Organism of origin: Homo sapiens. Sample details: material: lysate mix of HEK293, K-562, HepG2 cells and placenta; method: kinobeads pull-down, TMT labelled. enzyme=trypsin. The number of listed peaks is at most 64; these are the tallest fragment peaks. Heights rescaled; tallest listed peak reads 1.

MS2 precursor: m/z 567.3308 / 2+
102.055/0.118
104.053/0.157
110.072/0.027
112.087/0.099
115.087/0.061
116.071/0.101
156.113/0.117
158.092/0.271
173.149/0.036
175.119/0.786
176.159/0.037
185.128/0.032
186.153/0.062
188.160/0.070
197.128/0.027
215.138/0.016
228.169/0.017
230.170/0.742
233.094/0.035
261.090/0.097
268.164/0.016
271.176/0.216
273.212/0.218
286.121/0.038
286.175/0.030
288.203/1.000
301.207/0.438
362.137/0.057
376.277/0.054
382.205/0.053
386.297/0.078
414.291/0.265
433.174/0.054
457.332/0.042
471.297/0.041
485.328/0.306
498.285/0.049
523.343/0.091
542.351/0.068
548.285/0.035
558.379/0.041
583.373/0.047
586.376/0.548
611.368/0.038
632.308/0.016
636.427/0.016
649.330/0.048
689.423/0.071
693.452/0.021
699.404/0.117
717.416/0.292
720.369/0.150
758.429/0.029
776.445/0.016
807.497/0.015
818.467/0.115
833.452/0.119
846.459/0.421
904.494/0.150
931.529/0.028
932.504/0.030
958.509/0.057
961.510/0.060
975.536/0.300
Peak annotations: 102.06 = immonium E, 104.05 = immonium M, 112.09 = immonium R-17, 158.09 = y1-17, 175.12 = y1, 185.13 = int IA, 230.17 = whole tag, 233.09 = int TM, 261.09 = int ME, 268.16 = int IAT-18, 271.18 = y2-17, 273.21 = a1, 286.18 = int IAT, 288.20 = y2, 301.21 = b1, 362.14 = int TME, 386.30 = a2, 414.29 = b2, 433.17 = int ATME, 457.33 = a3, 485.33 = b3, 548.29 = y4, 558.38 = a4, 586.38 = b4, 632.31 = y5-17, 649.33 = y5, 689.42 = a5, 699.40 = b5-18, 717.42 = b5, 720.37 = y6, 818.47 = a6, 833.45 = y7, 846.46 = b6
Call: (tmt)-AIATMELR, probability 99%
Molecular formula: C46[13C]4H89N12[15N]O14S | Calculated mass: 1132.6477 Da | Error: -0.6 ppm | Protein match: Acyl-CoA dehydrogenase family member 11 (ACAD11, Q709F0) | Residues: 763-770 | Species: Homo sapiens | Order not shown by the fragments: none